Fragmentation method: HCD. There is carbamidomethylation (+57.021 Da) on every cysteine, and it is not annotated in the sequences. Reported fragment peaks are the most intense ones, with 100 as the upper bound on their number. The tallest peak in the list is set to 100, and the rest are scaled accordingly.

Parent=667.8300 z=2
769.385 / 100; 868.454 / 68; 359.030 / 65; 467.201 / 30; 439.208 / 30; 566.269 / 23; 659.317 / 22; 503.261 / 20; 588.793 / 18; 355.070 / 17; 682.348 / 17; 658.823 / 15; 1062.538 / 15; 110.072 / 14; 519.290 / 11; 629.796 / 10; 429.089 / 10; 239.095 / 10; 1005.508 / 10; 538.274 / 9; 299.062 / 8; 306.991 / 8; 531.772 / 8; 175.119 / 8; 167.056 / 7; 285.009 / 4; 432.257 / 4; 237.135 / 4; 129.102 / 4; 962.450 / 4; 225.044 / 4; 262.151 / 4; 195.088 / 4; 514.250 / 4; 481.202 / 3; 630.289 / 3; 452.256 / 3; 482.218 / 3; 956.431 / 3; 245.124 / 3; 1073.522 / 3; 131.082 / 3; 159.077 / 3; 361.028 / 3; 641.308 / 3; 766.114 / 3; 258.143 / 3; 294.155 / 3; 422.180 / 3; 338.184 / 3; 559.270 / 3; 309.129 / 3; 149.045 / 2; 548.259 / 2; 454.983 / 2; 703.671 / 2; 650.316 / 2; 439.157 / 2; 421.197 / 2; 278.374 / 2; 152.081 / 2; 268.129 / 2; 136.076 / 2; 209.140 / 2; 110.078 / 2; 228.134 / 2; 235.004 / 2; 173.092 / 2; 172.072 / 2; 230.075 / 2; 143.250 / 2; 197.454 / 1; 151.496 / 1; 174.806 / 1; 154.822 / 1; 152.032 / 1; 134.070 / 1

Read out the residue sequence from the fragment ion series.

With a charge of 2+, the precursor at m/z 667.8300 amounts to 1333.645 Da as a neutral molecule.

y ions read from the C-terminal end; the starting point is water plus a proton (19.018):
y1 175.119: +156.101 = R
y2 262.151: +87.032 = S
y4 432.257: +170.106 = a gap consistent with A + V, or G + L/I
y5 519.290: +87.033 = S
y6 682.348: +163.058 = Y
y7 769.385: +87.037 = S
y8 868.454: +99.069 = V
y9 1005.508: +137.054 = H
y10 1062.538: +57.030 = G
The gap from the last y ion to the whole peptide (MH+) is 272.11, which corresponds to residues not identified by this step

The b series goes from the N-terminus, and its starting value is a proton (1.007):
b2 159.077: +158.070 = a gap consistent with A + S, or G + T
b 467.201: +308.124 = residues not identified by this step
b 566.269: +99.068 = V

The complement of y 1062.538 lies 114.05 from b 159.077: N

Partial sequence: (158.070 Da)NGHVSYS(170.106 Da)SR.

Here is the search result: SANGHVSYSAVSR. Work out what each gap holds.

- SA: calculated 158.069, observed 158.070
- AV: calculated 170.106, observed 170.106
Whole peptide: calculated 1333.637 Da, measured 1333.645.

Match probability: 0.99
Ion assignments: imm H = 110.07 | a2 = 131.08 | imm Y = 136.08 | b2 = 159.08 | internal NG = 172.07 | y1 = 175.12 | internal GH = 195.09 | internal HV-CO = 209.14 | internal HV = 237.14 | a3 = 245.12 | internal SAV = 258.14 | y2 = 262.15 | internal GHV = 294.16 | internal NGH = 309.13 | y4 = 432.26 | a5 = 439.21 | b5 = 467.20 | y9^2 = 503.26 | y5 = 519.29 | y10^2 = 531.77 | a6 = 538.27 | b6-H2O = 548.26 | b6 = 566.27 | y11^2 = 588.79 | precursor-H2O^2 = 658.82 | precursor-NH3^2 = 659.32 | y6 = 682.35 | y7 = 769.39 | y8 = 868.45 | b10-H2O = 956.43 | y9 = 1005.51 | y10 = 1062.54